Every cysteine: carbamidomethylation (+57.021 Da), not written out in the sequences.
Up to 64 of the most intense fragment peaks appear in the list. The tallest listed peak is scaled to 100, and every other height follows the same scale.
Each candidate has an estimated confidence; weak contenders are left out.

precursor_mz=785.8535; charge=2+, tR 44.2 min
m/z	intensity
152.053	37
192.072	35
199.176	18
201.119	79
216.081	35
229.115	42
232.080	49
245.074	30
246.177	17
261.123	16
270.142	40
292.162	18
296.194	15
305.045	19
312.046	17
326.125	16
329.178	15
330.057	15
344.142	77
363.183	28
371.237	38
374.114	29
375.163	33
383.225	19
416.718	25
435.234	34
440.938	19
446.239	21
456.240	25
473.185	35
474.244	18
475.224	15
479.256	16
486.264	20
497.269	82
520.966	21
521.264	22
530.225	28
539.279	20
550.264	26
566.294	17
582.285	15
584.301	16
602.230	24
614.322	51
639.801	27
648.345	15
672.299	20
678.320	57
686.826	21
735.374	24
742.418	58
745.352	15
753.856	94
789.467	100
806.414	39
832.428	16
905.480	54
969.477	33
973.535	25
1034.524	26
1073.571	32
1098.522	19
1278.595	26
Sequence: DLDEEYKQDLM(ox)R - 0.99
Mods: oxidation on M11
Molecular formula: C65H103N17O26S
Share of listed intensity explained: 42%
Bond coverage: 8 of 11
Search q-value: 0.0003
From protein: Head-tail connector protein (gp30, A9J7B4)
Residues: 176-187
Stretches of unproven order: D1-L2, L10-R12
Ions assigned:
- a2, 201.119
- b2, 229.115
- b3, 344.142
- y3-CH4SO, 371.237
- y3, 435.234
- b4, 473.185
- y4-CH4SO, 486.264
- y4, 550.264
- b5, 602.230
- y5-CH4SO, 614.322
- y5, 678.320
- y6-CH4SO, 742.418
- parent-CH4SO^2, 753.856
- y6, 806.414
- y7-CH4SO, 905.480
- y7, 969.477
- y8-CH4SO, 1034.524
- y8, 1098.522
- y10-CH4SO, 1278.595

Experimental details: The material is from Pseudomonas phage LUZ19. Protease: trypsin. Acquired on impact II.